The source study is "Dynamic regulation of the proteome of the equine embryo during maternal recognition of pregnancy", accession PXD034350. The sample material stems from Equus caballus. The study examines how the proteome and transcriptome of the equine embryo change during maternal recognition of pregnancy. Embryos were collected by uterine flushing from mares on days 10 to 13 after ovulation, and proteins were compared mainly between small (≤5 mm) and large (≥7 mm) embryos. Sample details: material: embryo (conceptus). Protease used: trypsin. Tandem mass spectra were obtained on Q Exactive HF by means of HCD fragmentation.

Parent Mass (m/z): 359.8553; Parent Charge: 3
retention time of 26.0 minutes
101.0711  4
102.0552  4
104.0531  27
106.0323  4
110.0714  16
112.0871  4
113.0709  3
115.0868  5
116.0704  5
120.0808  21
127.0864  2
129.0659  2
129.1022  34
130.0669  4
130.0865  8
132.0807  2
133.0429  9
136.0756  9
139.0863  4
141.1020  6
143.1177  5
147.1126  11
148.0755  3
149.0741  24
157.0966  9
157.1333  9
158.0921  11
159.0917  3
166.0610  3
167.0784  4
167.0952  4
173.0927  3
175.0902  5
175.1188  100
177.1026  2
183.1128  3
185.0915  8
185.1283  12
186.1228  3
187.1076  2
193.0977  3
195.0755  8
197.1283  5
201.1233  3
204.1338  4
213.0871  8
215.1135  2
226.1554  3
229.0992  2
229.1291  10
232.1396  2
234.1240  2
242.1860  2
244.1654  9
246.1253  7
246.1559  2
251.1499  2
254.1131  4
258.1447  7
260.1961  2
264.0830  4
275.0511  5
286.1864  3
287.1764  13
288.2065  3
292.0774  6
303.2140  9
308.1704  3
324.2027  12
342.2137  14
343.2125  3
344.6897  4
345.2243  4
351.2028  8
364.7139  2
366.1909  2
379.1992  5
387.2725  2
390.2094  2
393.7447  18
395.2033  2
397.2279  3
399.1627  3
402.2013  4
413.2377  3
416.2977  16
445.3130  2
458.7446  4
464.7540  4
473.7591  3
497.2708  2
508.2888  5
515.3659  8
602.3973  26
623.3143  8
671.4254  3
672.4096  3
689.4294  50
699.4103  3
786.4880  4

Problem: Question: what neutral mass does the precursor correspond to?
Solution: 1076.544 Da, calculated as (m/z − 1.00728) × 3.

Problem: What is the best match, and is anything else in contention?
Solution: MC(cam)PSSVLKR
Estimated confidence: very strong

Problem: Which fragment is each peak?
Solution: imm M 104.0531 | imm R-NH3 112.0871 | imm C(cam) 133.0429 | y1-NH3 158.0921 | y1 175.1188 | a2 264.0830 | y2-NH3 286.1864 | b2 292.0774 | y2 303.2140 | y7(2+) 393.7447 | y3 416.2977 | y8-H2O(2+) 464.7540 | y8(2+) 473.7591 | y4 515.3659 | y5 602.3973 | y6-H2O 671.4254 | y6-NH3 672.4096 | y6 689.4294 | y7 786.4880

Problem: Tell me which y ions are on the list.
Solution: y1, y2, y3, y4, y5, y6, y7 and y8.

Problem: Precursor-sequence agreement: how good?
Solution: The m/z should be 359.8563 in theory, so the error is -2.8 ppm.

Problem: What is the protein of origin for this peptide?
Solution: Amine oxidase (LOC100147151, F7CWC8), residues 439 to 447.